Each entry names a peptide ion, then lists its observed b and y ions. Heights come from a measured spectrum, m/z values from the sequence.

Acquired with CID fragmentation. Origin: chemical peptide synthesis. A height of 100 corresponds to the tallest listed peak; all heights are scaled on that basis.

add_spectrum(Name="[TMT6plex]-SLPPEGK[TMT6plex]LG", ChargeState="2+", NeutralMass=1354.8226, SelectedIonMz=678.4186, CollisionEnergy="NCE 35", ms2=[(926.551,100,"y7"),(640.903,72,"b8(2+)"),(430.286,55,"b2"),(584.361,39,"b7(2+)"),(317.202,34,"b1"),(463.779,24,"y7(2+)"),(603.403,22,"y4"),(829.498,14,"y6"),(753.434,10,"b5"),(1039.635,9,"y8"),(415.253,4,"y6(2+)"),(527.339,4,"b3"),(546.381,4,"y3"),(520.321,3,"y8(2+)"),(624.392,3,"b4"),(732.445,3,"y5"),(810.456,1,"b6")])

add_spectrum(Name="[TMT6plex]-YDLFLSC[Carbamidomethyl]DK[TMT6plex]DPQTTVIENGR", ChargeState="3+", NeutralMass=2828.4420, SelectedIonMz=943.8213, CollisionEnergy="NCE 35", ms2=[(858.439,100,"b10(2+)"),(1114.585,90,"y10"),(1243.587,22,"b8"),(793.939,21,"y12(2+)"),(889.474,19,"y8"),(1161.602,19,"y18(2+)"),(508.260,16,"b2"),(768.413,12,"b4"),(1242.640,9,"b17(2+)"),(881.497,8,"b5"),(800.926,6,"b9(2+)"),(906.966,5,"b11(2+)"),(974.983,5,"y15(2+)"),(1121.577,5,"b15(2+)"),(1219.115,5,"y19(2+)"),(1328.172,5,"b19(2+)"),(346.183,4,"y3"),(588.310,4,"y5"),(621.345,4,"b3"),(788.426,4,"y7"),(970.995,4,"b12(2+)"),(1031.526,4,"y16(2+)"),(509.270,3,"y9(2+)"),(851.452,3,"y13(2+)"),(968.529,3,"b6"),(1072.043,3,"b14(2+)"),(1105.060,3,"y17(2+)"),(1178.119,3,"b16(2+)"),(1229.612,3,"y11"),(393.234,2,"b1"),(475.226,2,"y4"),(687.378,2,"y6"),(1021.519,2,"b13(2+)"),(1128.560,2,"b7"),(1299.662,2,"b18(2+)"),(1715.871,2,"b10"),(557.796,1,"y10(2+)"),(931.467,1,"y14(2+)"),(1586.870,1,"y12")])

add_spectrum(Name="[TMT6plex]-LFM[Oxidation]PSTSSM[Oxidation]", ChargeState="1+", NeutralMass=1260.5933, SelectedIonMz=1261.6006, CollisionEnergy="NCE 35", ms2=[(1096.555,100,"b8"),(637.358,75,"b3"),(1009.523,44,"b7"),(490.323,37,"b2"),(922.491,32,"b6"),(625.250,31,"y6"),(821.443,15,"b5"),(919.354,10,"y8"),(772.285,7,"y7"),(734.411,5,"b4"),(528.197,4,"y5")])

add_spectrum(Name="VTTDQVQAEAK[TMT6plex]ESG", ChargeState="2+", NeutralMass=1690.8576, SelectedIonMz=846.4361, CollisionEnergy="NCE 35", ms2=[(765.404,100,"b12(2+)"),(808.920,81,"b13(2+)"),(700.883,74,"b11(2+)"),(1048.547,65,"y8"),(720.409,58,"y5"),(649.372,48,"y4"),(920.489,48,"y7"),(545.257,35,"b5"),(972.463,31,"b9"),(644.325,30,"b6"),(772.384,29,"b7"),(746.378,21,"y12(2+)"),(1147.616,20,"y9"),(1043.500,18,"b10"),(796.902,14,"y13(2+)"),(302.171,8,"b3"),(574.311,8,"y9(2+)"),(417.198,4,"b4"),(695.854,4,"y11(2+)"),(1400.758,4,"b11"),(849.452,2,"y6"),(1275.674,2,"y10"),(1390.701,1,"y11"),(1491.749,1,"y12")])

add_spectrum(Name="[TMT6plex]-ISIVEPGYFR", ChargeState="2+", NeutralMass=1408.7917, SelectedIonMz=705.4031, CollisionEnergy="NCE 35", ms2=[(639.325,100,"y5"),(771.481,90,"b5"),(1067.552,36,"y9"),(642.439,19,"b4"),(867.436,15,"y7"),(343.254,14,"b1"),(543.370,14,"b3"),(430.286,12,"b2"),(768.367,7,"y6"),(868.534,7,"b6"),(980.520,7,"y8"),(1088.619,6,"b8"),(925.556,5,"b7"),(1235.687,5,"b9"),(322.187,1,"y2"),(485.251,1,"y3")])

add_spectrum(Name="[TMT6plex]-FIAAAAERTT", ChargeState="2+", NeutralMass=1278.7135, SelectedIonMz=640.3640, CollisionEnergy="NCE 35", ms2=[(530.311,100,"b8(2+)"),(903.514,98,"b7"),(377.239,69,"b1"),(790.405,60,"y8"),(580.835,55,"b9(2+)"),(703.434,45,"b5"),(561.360,38,"b3"),(490.323,37,"b2"),(774.471,35,"b6"),(632.397,25,"b4"),(719.368,24,"y7"),(648.331,11,"y6"),(506.257,7,"y4"),(577.294,7,"y5"),(360.188,6,"y7(2+)"),(395.706,5,"y8(2+)")])

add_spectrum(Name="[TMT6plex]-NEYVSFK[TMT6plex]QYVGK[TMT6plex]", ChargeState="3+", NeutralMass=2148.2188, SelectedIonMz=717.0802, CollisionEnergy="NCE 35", ms2=[(695.429,100,"y4"),(809.438,92,"b9(2+)"),(858.972,76,"b10(2+)"),(663.877,69,"b7(2+)"),(664.411,65,"y7(2+)"),(433.297,52,"y2"),(473.256,47,"b2"),(727.906,46,"b8(2+)"),(838.992,41,"y10(2+)"),(903.514,40,"y11(2+)"),(532.366,39,"y3"),(757.461,35,"y9(2+)"),(823.488,33,"y5"),(636.319,28,"b3"),(590.876,20,"y6(2+)"),(735.387,20,"b4"),(376.276,16,"y1"),(887.482,12,"b11(2+)"),(344.213,11,"b1"),(822.419,11,"b5"),(969.488,4,"b6"),(1180.745,4,"y6"),(1414.846,2,"y8"),(348.218,1,"y4(2+)")])

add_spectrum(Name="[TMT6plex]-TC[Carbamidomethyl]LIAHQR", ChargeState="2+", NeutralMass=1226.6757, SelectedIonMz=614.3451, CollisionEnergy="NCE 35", ms2=[(788.454,100,"b5"),(717.417,76,"b4"),(897.472,64,"y7"),(527.289,57,"b7(2+)"),(1053.571,49,"b7"),(511.274,48,"y4"),(925.513,47,"b6"),(604.333,45,"b3"),(463.260,32,"b6(2+)"),(624.358,29,"y5"),(440.236,28,"y3"),(491.249,26,"b2"),(737.442,26,"y6"),(303.178,21,"y2"),(331.218,19,"b1"),(449.240,14,"y7(2+)"),(175.119,11,"y1"),(369.224,4,"y6(2+)"),(312.682,2,"y5(2+)")])

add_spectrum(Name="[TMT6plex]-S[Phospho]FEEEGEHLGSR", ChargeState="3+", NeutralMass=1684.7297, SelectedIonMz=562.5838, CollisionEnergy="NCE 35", ms2=[(432.257,100,"y4"),(544.237,96,"b2"),(627.747,88,"b8(2+)"),(378.193,76,"y7(2+)"),(319.172,74,"y3"),(285.161,63,"y5(2+)"),(569.315,49,"y5"),(755.379,49,"y7"),(442.715,44,"y8(2+)"),(802.322,44,"b4"),(673.280,42,"b3"),(507.236,30,"y9(2+)"),(756.316,30,"b11(2+)"),(684.290,29,"b9(2+)"),(931.365,28,"b5"),(645.291,23,"y11(2+)"),(1117.429,23,"b7"),(698.358,19,"y6"),(397.169,15,"b1"),(175.119,12,"y1"),(884.422,10,"y8"),(988.386,9,"b6"),(712.800,8,"b10(2+)"),(262.151,6,"y2"),(571.757,6,"y10(2+)"),(349.683,3,"y6(2+)"),(1013.465,3,"y9"),(216.632,2,"y4(2+)")])

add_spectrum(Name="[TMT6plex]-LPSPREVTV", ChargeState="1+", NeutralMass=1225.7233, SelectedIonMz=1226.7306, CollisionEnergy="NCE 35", ms2=[(884.484,100,"y8"),(700.399,71,"y6"),(909.536,69,"b6"),(1109.652,61,"b8"),(780.493,52,"b5"),(527.339,36,"b3"),(1008.604,33,"b7"),(343.254,7,"b1"),(624.392,6,"b4"),(787.431,5,"y7"),(440.307,4,"b2"),(603.346,4,"y5"),(447.245,1,"y4")])

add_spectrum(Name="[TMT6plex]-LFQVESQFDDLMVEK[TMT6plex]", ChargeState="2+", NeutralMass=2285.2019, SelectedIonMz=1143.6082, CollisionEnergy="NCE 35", ms2=[(848.511,100,"y5"),(1440.724,86,"y10"),(618.381,64,"b3"),(963.538,59,"y6"),(846.492,54,"b5"),(1078.565,47,"y7"),(490.323,42,"b2"),(505.318,38,"y2"),(604.387,38,"y3"),(717.450,37,"b4"),(376.276,34,"y1"),(1438.705,33,"b10"),(735.427,29,"y4"),(1323.678,29,"b9"),(343.254,27,"b1"),(1225.634,26,"y8"),(933.524,23,"b6"),(1061.583,23,"b7"),(1208.651,17,"b8"),(1569.767,17,"y11"),(1551.789,16,"b11"),(1353.692,11,"y9"),(1668.835,10,"y12"),(1781.898,10,"b13"),(898.951,7,"y13(2+)"),(1682.830,5,"b12"),(785.387,2,"y11(2+)"),(972.485,1,"y14(2+)"),(1910.941,1,"b14")])